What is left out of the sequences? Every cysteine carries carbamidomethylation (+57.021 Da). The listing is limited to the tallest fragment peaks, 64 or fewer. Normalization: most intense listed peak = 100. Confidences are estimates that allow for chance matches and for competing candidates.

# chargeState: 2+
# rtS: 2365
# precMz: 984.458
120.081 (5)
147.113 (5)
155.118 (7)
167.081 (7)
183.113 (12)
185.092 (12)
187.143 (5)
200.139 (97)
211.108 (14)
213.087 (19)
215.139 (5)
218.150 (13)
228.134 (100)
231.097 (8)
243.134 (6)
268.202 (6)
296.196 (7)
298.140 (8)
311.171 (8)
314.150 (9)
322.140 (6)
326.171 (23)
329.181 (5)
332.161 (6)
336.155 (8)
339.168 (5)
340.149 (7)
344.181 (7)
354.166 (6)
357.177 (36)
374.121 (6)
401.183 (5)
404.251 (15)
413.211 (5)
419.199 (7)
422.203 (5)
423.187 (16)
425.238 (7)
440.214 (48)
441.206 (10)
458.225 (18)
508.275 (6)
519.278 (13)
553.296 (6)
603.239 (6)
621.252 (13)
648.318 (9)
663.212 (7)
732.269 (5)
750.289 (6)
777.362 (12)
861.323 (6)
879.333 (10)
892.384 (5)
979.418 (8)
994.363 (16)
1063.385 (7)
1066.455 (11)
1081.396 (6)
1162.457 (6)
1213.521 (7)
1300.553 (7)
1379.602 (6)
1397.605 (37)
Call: NLETLPSFSSDEEDSVAK
Confidence: very strong, 99%
Formula: C83H130N20O35; Precursor neutral mass: 1966.901 Da
Fragment assignments: 120.08 immonium F, 147.11 y1, 167.08 PS-18 internal, 185.09 PS internal, 187.14 TL-28 internal, 200.14 a2, 211.11 b2-17, 213.09 ET-18 internal, 215.14 TL internal, 218.15 y2, 228.13 b2, 231.10 ET internal, 243.13 LE internal, 314.15 PSF-18 internal, 322.14 SFS internal, 326.17 LET-18 internal, 329.18 a3, 332.16 PSF internal, 339.17 b3-18, 340.15 b3-17, 344.18 LET internal, 357.18 b3, 374.12 DEE internal, 404.25 y4, 440.21 b4-18, 458.23 b4, 519.28 y5, 553.30 b5-18, 621.25 PSFSSD internal, 648.32 y6, 777.36 y7, 892.38 y8, 979.42 y9, 1066.46 y10, 1213.52 y11, 1300.55 y12, 1379.60 y13-18, 1397.61 y13

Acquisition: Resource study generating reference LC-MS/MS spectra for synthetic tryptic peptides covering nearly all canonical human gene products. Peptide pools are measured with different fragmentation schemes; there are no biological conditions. Conditions of this sample: run type: standard. Fragmentation: HCD. These are synthetic peptides, not a digest.